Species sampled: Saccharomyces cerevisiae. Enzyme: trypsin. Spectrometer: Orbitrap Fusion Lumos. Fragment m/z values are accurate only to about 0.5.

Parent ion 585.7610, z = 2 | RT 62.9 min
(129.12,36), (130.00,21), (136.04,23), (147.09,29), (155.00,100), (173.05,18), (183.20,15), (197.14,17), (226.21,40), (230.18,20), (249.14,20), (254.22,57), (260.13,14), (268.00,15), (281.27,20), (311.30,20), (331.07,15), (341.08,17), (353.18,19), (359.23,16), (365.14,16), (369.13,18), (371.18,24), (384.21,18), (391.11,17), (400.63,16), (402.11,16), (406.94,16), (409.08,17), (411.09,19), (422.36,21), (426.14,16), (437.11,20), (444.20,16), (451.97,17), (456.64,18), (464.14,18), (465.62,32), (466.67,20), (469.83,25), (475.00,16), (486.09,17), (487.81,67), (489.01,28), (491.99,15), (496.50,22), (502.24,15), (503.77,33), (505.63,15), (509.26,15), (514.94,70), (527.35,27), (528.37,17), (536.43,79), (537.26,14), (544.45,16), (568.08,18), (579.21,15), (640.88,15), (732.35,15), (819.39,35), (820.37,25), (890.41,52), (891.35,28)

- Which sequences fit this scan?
  S(+79.97)IASNDNEIK (99%)

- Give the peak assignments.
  {"536.43": "parent-98^2+", "254.22": "b3-98", "890.41": "y8", "129.12": "y1-18", "819.39": "y7", "147.09": "y1", "891.35": "y8 13C", "371.18": "y3-18", "281.27": "b2", "411.09": "a4", "341.08": "b4-98", "732.35": "y6", "183.20": "b2-98", "260.13": "y2"}